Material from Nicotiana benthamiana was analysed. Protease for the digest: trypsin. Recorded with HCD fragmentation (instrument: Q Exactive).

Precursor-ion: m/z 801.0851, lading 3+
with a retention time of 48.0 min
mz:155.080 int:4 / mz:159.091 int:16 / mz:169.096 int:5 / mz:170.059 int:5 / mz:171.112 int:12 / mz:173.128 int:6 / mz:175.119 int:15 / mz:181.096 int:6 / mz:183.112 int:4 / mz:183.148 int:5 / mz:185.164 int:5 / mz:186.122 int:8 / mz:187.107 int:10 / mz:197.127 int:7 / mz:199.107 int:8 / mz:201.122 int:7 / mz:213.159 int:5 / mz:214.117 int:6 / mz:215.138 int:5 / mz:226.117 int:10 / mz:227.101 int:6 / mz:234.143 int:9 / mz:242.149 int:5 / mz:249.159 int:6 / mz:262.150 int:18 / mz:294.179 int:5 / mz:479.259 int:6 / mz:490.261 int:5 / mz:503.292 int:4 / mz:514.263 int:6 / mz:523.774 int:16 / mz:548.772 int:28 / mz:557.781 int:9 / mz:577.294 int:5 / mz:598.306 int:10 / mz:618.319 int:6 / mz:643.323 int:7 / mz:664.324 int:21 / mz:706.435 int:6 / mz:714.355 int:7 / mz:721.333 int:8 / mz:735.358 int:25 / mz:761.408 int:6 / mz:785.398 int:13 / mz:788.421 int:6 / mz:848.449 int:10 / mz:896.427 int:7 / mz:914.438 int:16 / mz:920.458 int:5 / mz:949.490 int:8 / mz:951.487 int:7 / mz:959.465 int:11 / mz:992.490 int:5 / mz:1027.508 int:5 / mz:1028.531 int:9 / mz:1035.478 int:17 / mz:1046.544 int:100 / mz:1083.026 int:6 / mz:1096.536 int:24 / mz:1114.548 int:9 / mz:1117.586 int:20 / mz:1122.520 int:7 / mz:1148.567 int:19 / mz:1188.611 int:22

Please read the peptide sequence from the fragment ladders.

The uncharged mass of the precursor at m/z 801.0851 (3+) is 2400.233 Da.

y series, C-terminal end first, starting from the mass of water plus a proton (19.018):
y1 175.119: +156.101 = R
y2 262.150: +87.031 = S
y4 490.261: +228.111 = a gap, perhaps D + L/I, or E + V, or M + P
y5 577.294: +87.033 = S
y6 664.324: +87.030 = S
y7 735.358: +71.034 = A
y8 848.449: +113.091 = L/I
y9 949.490: +101.041 = T
y10 1046.544: +97.054 = P
y11 1117.586: +71.042 = A
y12 1188.611: +71.025 = A
Delta mass, final y ion to intact peptide (MH+): 1212.63 = an unread stretch

The b ions, taken from the N-terminus, build up from a proton (1.007):
b(n) 643.323: +642.316 = an unread stretch
b(n) 714.355: +71.032 = A
b(n) 785.398: +71.043 = A
b(n) 914.438: +129.040 = E
b(n) 1027.508: +113.070 = L/I
b(n) 1114.548: +87.040 = S

The complement of y 1188.611 lies 99.09 from b 1114.548: V

Combined: [642.316]AAELSVAAPTLASS[228.111]SR. These steps give only the mass of each gap. L = Leu or Ile.

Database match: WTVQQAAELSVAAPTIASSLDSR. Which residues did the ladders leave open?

WTVQQ weighs 642.313, for the gap of 642.316.
LD weighs 228.111, for the gap of 228.111.
Peptide mass: 2400.229 Da (calculated).

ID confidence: confident, 99%
Interpreted peaks: imm(W) at 159.091; int(AP) at 169.096; int(VA) at 171.112; int(TV-CO) at 173.128; y1 at 175.119; int(PT-H2O) at 181.096; int(TV-H2O) at 183.112; int(SV) at 187.107; int(TI-H2O) at 197.127; int(PT) at 199.107; int(TV) at 201.122; int(TI) at 215.138; int(VAA) at 242.149; y2 at 262.150; y4 at 490.261; y10 2+ at 523.774; y5 at 577.294; b5 at 643.323; y6 at 664.324; b6 at 714.355; y7 at 735.358; b7 at 785.398; y8 at 848.449; b8-H2O at 896.427; b8 at 914.438; y9 at 949.490; b9 at 1027.508; y10-H2O at 1028.531; y10 at 1046.544; b10-H2O at 1096.536; b10 at 1114.548; y11 at 1117.586; y12 at 1188.611